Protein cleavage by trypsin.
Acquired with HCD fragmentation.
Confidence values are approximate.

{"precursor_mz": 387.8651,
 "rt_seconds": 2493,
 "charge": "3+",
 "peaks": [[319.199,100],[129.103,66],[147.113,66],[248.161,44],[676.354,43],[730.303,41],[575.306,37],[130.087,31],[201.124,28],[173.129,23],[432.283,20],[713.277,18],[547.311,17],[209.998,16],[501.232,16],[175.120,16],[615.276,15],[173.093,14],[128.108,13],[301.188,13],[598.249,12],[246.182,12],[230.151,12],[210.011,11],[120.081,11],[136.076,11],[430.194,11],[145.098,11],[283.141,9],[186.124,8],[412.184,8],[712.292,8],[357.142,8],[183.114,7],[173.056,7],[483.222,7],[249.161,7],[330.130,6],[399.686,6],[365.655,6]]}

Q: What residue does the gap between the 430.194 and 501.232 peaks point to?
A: The gap amounts to 71.038; the matching residue is alanine (A) at residue mass 71.037.

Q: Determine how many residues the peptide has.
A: The peptide is 11 residues long.

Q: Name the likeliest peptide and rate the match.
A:
  N[+0.9840]GKEANDIATK	99%

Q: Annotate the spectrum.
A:
- y1, 147.113
- y2, 248.161
- y3, 319.199
- y4, 432.283
- y5, 547.311
- b2, 173.056
- b4, 430.194
- b5, 501.232
- b6, 615.276
- b7, 730.303
- b7^2, 365.655
- y1-18, 129.103
- y1-17, 130.087
- y2-18, 230.151
- y3-18, 301.188
- b3-18, 283.141
- b4-18, 412.184
- b5-18, 483.222
- b6-17, 598.249
- b7-18, 712.292
- b7-17, 713.277
- b7-17^2, 357.142
- internal AT-28, 145.098
- internal AT, 173.093
- internal GK, 186.124

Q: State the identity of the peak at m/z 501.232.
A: m/z 501.232 = b5; the first 5 residues (NGKEA), charge 1+.